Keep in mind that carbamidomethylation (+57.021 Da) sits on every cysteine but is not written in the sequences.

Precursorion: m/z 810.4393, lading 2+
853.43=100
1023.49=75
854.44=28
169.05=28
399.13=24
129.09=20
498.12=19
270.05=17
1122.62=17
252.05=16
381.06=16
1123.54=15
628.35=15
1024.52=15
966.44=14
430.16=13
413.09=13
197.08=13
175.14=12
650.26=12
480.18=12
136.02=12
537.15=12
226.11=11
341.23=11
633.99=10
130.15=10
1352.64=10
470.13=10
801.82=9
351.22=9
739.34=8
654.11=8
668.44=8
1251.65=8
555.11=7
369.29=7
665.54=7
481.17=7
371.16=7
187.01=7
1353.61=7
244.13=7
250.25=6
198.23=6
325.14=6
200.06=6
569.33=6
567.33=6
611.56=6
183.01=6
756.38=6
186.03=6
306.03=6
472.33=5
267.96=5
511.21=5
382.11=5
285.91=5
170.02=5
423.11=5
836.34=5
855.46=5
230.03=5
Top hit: VPATEVGLPQPTPSAR
Confidence: secure
Molecular formula: C71H118N20O23
Calculated monoisotopic mass: 1618.8679 Da
Mass error: -2.4 ppm
Cleavages seen: 11 of 15
Organism: Rattus norvegicus
Observed mass: 1618.864 Da
Peak identities: 175.14 y1 +R; 430.16 y4 +PSA; 628.35 y6 +PT; 756.38 y7 +Q; 853.43 y8 +P; 966.44 y9 +L; 1023.49 y10 +G; 1122.62 y11 +V; 1251.65 y12 +E; 1352.64 y13 +T; 197.08 b2 +VP; 369.29 b4 +AT; 498.12 b5 +E; 413.09 y4-17; 739.34 y7-17; 250.25 b3-18; 351.22 b4-18; 480.18 b5-18; 169.05 a2; 341.23 a4; 470.13 a5; 569.33 a6; 854.44 y8 M+1; 1024.52 y10 M+1; 1353.61 y13 M+1

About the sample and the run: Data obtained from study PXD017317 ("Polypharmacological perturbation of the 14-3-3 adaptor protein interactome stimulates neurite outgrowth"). Origin (species): Rattus norvegicus. Sample details: material: cortical neuron lysate; time: 7 days in vitro; extract: GST-14-3-3 epsilon pull-down. Digestion of the proteins employed trypsin. The instrument used was Orbitrap Fusion. Fragments were measured at unit resolution, so match them within 0.5 m/z.